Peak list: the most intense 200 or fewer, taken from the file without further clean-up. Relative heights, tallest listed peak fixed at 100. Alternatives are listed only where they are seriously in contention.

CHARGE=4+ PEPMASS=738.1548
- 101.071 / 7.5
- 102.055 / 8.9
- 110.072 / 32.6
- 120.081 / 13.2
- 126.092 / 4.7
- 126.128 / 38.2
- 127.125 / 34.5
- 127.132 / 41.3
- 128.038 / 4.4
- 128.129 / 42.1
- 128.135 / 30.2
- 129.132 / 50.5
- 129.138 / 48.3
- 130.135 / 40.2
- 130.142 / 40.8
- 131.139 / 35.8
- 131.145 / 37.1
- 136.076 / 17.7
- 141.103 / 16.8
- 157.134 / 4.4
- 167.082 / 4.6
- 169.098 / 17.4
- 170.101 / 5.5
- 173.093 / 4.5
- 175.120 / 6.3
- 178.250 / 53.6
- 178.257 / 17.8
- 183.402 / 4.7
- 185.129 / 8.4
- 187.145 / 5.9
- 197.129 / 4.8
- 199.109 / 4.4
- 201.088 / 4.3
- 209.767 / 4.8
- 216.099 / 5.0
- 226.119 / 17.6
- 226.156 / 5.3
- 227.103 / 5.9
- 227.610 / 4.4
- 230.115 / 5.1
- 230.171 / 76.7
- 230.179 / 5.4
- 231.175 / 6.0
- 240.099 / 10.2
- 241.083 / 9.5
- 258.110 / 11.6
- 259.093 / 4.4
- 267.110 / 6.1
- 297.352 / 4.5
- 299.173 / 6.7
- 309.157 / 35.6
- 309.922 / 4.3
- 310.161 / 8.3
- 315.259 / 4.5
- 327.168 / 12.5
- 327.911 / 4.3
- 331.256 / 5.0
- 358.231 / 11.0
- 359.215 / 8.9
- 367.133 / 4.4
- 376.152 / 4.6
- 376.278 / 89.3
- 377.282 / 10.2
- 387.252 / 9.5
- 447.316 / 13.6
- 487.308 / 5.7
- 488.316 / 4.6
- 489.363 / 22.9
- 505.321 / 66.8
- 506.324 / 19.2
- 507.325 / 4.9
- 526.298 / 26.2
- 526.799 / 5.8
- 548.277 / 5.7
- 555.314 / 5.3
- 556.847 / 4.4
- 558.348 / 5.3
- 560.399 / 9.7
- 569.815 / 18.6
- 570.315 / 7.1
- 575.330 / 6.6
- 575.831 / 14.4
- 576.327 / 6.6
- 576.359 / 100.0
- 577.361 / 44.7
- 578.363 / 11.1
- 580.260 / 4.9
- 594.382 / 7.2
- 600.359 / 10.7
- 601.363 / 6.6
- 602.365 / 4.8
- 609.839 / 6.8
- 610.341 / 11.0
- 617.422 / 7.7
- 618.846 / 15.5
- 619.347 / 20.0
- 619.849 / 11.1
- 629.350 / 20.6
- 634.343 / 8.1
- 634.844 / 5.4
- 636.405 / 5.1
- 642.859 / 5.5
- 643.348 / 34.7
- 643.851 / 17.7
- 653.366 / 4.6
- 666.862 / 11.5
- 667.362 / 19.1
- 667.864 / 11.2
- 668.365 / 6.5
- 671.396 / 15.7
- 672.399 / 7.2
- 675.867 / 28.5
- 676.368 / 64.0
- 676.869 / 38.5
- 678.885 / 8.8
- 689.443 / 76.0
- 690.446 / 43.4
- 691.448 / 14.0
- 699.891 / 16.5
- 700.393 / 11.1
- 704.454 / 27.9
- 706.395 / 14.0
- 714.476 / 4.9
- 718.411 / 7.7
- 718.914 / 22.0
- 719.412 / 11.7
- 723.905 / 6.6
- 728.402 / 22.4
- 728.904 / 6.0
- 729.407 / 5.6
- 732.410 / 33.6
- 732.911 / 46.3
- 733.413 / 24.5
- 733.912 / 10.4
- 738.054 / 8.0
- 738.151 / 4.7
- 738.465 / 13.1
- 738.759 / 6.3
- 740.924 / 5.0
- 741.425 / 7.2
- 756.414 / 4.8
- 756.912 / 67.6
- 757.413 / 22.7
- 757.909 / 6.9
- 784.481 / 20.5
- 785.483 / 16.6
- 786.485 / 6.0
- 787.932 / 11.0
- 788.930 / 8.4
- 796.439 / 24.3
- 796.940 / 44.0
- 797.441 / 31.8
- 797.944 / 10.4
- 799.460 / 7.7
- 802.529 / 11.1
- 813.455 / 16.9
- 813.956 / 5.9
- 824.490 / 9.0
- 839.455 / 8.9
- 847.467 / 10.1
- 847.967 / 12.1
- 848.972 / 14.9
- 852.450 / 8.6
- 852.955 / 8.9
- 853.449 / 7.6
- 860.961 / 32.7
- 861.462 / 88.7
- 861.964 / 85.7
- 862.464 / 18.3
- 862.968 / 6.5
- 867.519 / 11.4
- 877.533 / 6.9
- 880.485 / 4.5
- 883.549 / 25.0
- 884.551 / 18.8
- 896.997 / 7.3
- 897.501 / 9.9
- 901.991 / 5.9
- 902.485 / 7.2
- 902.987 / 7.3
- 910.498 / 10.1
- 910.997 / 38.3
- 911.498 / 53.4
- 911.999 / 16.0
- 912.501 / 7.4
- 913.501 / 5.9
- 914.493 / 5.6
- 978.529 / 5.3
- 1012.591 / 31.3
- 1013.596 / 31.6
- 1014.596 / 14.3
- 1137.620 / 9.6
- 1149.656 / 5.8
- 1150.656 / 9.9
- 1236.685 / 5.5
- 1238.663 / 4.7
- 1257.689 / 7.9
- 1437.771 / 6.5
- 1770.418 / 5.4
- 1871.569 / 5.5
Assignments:
376.278	y1+
489.363	y2+
617.422	y3+
704.454	y4+
867.519	y5+
387.252	b3++
526.298	b5++
569.815	b6++
643.348	b7++
699.891	b8++
728.402	b9++
756.912	b10++
813.455	b11++
848.972	b12++
634.343	b7-H2O++
738.151	parent++++
299.173	int GGLA
101.071	imm Q
102.055	imm E
120.081	imm F
136.076	imm Y
230.171	cleaved tag
126.128	reporter
127.125	reporter
127.132	reporter
128.129	reporter
128.135	reporter
129.132	reporter
129.138	reporter
130.135	reporter
130.142	reporter
131.139	reporter
131.145	reporter
231.175	cleaved tag iso1
377.282	y1+ iso1
526.799	b5++ iso1
570.315	b6++ iso1
634.844	b7-H2O++ iso1
643.851	b7++ iso1
700.393	b8++ iso1
728.904	b9++ iso1
729.407	b9++ iso2
757.413	b10++ iso1
757.909	b10++ iso2
813.956	b11++ iso1
Peptide: (tmt)-K(tmt)ADYDSFIGGLAEEQYSQIK(tmt) 99%
Chemical formula: C125[13C]12H212N27[15N]3O41
Mass error: +5.5 ppm
Matched intensity: 32%
Bonds covered: 14 of 19
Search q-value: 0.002
Protein match: Prokaryotic membrane lipoprotein lipid attachment site profile (Dhaf_2969, B8FYR9)
Organism: Desulfitobacterium hafniense
Order not shown by the fragments: K1-D3, Y4-D5, E13-Q15
Another precursor seems to contribute: (tmt)-QIEALVEHSNIQEVPAGTIIAEK(tmt) (4+, m/z 737.67): y2+ 505.321, y3+ 576.359, b3+ 600.359, b4+ 671.396, y4+ 689.443, b5+ 784.481, y5+ 802.529, b6+ 883.549, b7+ 1012.591, b8+ 1149.656, b9+ 1236.685

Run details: The sample is from Desulfitobacterium hafniense DCB-2. Conditions of this sample: strain: DCB-2; material: cells; extract: OFF-Gel peptide fraction; fraction: 02. The proteins had been digested by trypsin. Spectra from Orbitrap Fusion Lumos, fragmentation method HCD.